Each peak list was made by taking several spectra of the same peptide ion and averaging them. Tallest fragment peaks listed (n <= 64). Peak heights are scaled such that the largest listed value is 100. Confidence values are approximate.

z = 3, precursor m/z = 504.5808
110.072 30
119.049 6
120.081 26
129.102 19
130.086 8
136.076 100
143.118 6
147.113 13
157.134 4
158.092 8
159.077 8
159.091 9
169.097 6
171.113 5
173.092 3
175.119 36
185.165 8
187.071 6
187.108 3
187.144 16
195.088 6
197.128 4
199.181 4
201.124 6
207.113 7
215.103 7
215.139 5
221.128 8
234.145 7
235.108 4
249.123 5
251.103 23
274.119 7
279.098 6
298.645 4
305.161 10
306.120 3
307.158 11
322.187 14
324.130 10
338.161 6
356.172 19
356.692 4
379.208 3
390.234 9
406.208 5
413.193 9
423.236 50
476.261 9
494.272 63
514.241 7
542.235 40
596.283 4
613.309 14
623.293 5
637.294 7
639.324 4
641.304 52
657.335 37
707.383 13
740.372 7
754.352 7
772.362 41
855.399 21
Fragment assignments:
| m/z | ion |
|---|---|
| 175.119 | y1 |
| 322.187 | y2 |
| 423.236 | y3 |
| 494.272 | y4 |
| 657.335 | y5 |
| 772.362 | y6 |
| 356.172 | b3 |
| 413.193 | b4 |
| 542.235 | b5 |
| 641.304 | b6 |
| 740.372 | b7 |
| 855.399 | b8 |
| 158.092 | y1-NH3 |
| 305.161 | y2-NH3 |
| 406.208 | y3-NH3 |
| 476.261 | y4-H2O |
| 639.324 | y5-H2O |
| 754.352 | y6-H2O |
| 338.161 | b3-H2O |
| 623.293 | b6-H2O |
| 514.241 | a5 |
| 613.309 | a6 |
| 159.077 | int GE-CO |
| 173.092 | int AT |
| 187.071 | int GE |
| 187.108 | int VD-CO |
| 195.088 | int HG |
| 207.113 | int YA-CO |
| 215.103 | int VD |
| 221.128 | int TF-CO |
| 235.108 | int YA |
| 249.123 | int TF |
| 251.103 | int DY-CO |
| 279.098 | int DY |
| 306.120 | int HGE-H2O |
| 324.130 | int HGE |
| 110.072 | imm H |
| 120.081 | imm F |
| 136.076 | imm Y |
Best candidate: AFHGEVVDYATFR [0.99]
PTMs: none
Molecular formula: C70H98N18O20
Monoisotopic mass: 1510.7205 Da
Explained intensity: 80%
Backbone bonds with an ion: 10 of 12
From protein: Uncharacterized protein YeaO (yeaO, P76243)
Protein positions: 53-65
Residues whose order the peaks leave open: A1-H3

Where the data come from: Species of origin: Escherichia coli. The method of fragmentation was HCD.